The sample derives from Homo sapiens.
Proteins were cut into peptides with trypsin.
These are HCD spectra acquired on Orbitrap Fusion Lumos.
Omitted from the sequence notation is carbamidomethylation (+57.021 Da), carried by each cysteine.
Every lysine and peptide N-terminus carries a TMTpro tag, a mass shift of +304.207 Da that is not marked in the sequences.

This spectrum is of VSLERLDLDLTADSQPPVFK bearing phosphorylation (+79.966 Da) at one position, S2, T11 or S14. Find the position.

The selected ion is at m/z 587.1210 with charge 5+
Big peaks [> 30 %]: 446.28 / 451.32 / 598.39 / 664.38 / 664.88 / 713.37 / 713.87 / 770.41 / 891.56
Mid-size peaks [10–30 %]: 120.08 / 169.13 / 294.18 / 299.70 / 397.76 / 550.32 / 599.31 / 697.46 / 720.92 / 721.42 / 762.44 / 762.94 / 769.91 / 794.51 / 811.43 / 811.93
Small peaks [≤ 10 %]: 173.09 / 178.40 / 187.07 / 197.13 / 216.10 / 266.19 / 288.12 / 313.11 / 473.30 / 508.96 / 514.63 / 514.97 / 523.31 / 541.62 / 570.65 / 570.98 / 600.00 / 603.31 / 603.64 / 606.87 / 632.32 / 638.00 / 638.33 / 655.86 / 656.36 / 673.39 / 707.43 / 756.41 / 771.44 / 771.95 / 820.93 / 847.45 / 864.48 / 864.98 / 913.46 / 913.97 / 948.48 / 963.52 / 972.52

The assignment to S2 agrees with b7^2+ at 599.31, b9^2+ at 713.37 and b10^2+ at 769.91, while the assignment to T11 does not. Localization to S2 is in line with b7^2+ at 599.31, b9^2+ at 713.37 and b10^2+ at 769.91; localization to S14 is not. Modified at S2: VS(+79.97)LERLDLDLTADSQPPVFK.

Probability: 0.99
Fragment ions: y2 = 598.39, y5^2+ = 446.28, b9^2+ isotope = 713.87, b9^2+ = 713.37, b9-98^2+ isotope = 664.88, b9-98^2+ = 664.38, y1 = 451.32, b10^2+ isotope = 770.41, y5 = 891.56, b10-98^2+ isotope = 721.42, y4 = 794.51, b10-98^2+ = 720.92, b10^2+ = 769.91, immonium F = 120.08, b7-98^2+ = 550.32, int. PPV = 294.18, y3 = 697.46, y2^2+ = 299.70, b7^2+ = 599.31, y4^2+ = 397.76, int. PV-28 = 169.13, b8-98^2+ = 606.87, b8^2+ isotope = 656.36, b13^2+ isotope = 913.97, b11-98^2+ isotope = 771.95, int. SQ = 216.10, b13-98^2+ isotope = 864.98, b8^2+ = 655.86, int. PV = 197.13, int. TAD = 288.12, b12-17^2+ = 847.45, int. AD = 187.07, b11-98^2+ = 771.44, b13^2+ = 913.46, b13-98^2+ = 864.48, b14-17^2+ = 948.48, b2-98 = 473.30, int. TA = 173.09